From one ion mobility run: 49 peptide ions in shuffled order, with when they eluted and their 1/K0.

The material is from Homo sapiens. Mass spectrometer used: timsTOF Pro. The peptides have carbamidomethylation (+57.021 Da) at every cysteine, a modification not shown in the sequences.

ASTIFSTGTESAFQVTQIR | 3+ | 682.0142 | 75.3 min | 0.950
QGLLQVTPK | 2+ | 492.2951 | 41.4 min | 0.870
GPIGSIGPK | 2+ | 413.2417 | 31.6 min | 0.773
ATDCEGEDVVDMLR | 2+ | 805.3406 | 63.0 min | 1.056
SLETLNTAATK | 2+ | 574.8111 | 73.4 min | 0.917
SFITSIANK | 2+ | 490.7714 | 46.7 min | 0.836
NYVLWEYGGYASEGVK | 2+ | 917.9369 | 70.7 min | 1.133
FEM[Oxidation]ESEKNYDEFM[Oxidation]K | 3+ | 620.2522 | 35.2 min | 0.872
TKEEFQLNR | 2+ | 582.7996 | 25.4 min | 0.888
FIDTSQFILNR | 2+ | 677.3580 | 68.7 min | 0.983
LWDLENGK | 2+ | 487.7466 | 46.5 min | 0.807
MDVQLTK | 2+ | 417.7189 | 32.1 min | 0.770
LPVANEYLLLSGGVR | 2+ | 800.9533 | 77.3 min | 1.072
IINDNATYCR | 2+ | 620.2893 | 27.5 min | 0.905
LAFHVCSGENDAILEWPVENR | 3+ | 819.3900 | 77.9 min | 0.937
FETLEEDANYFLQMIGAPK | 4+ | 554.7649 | 72.1 min | 0.835
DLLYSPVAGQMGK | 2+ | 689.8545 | 61.5 min | 0.973
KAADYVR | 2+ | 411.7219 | 0.4 min | 0.783
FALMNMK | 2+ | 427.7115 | 51.2 min | 0.782
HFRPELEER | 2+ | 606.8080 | 22.7 min | 0.927
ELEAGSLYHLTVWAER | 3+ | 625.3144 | 73.8 min | 0.867
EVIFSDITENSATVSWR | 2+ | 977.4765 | 77.4 min | 1.142
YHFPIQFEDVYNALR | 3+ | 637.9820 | 87.7 min | 0.887
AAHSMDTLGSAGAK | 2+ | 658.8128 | 20.8 min | 0.941
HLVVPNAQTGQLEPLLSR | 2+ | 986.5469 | 63.2 min | 1.164
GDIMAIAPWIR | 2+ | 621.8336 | 83.1 min | 0.903
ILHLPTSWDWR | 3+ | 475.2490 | 72.4 min | 0.787
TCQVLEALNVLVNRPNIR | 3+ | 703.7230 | 83.8 min | 0.980
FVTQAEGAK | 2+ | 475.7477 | 19.9 min | 0.801
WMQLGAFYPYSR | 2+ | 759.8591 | 78.6 min | 1.035
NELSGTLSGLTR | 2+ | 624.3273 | 52.9 min | 0.932
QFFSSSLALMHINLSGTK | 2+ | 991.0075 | 82.0 min | 1.252
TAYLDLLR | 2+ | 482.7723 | 63.7 min | 0.872
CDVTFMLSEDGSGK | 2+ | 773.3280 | 58.3 min | 1.037
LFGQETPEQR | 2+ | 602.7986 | 34.4 min | 0.903
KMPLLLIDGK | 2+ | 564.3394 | 56.8 min | 0.907
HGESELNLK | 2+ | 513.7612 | 20.6 min | 0.848
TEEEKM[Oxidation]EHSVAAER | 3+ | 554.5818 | 12.7 min | 0.815
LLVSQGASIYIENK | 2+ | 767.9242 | 58.4 min | 1.039
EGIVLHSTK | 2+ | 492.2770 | 19.9 min | 0.854
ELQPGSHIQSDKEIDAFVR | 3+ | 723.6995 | 49.3 min | 0.936
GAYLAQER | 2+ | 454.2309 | 21.1 min | 0.817
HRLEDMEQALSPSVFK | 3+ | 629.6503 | 59.7 min | 0.888
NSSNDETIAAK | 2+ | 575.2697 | 14.1 min | 0.858
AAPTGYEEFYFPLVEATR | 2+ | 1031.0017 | 91.6 min | 1.162
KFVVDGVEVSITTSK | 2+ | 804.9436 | 59.8 min | 1.050
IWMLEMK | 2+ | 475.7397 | 67.4 min | 0.838
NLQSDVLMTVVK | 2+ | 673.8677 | 69.2 min | 0.992
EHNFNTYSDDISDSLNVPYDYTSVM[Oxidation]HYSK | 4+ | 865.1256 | 69.4 min | 1.008